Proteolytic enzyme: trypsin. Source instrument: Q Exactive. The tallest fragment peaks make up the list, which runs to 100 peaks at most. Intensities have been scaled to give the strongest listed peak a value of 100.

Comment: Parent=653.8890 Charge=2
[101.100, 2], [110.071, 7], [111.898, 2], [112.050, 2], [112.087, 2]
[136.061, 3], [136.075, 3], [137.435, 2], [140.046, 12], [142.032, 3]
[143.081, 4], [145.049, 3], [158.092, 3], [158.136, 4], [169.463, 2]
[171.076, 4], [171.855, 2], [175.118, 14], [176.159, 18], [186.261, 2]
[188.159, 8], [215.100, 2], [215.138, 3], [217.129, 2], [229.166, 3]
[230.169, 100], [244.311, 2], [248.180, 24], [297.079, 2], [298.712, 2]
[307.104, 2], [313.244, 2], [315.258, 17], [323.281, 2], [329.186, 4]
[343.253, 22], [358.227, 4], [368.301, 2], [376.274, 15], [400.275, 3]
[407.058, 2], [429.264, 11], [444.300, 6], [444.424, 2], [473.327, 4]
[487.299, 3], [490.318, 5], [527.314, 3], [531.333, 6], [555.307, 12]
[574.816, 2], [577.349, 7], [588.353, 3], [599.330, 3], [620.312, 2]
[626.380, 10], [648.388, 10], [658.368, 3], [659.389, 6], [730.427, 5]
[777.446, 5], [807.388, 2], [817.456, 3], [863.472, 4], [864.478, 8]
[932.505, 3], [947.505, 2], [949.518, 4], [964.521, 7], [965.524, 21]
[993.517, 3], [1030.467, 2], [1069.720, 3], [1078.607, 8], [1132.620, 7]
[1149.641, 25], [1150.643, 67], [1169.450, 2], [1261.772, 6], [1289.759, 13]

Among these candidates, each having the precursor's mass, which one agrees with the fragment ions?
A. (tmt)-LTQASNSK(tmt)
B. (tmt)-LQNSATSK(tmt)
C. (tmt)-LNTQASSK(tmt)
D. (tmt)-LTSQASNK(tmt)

Option D: (tmt)-LTSQASNK(tmt).

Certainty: 99%
Fragment ions:
mz,ion
230.169,intact tag
315.258,a1
343.253,b1
376.274,y1
444.300,b2
490.318,y2
531.333,b3
577.349,y3
648.388,y4
659.389,b4
730.427,b5
817.456,b6
863.472,y6
947.505,y7-NH3
964.521,y7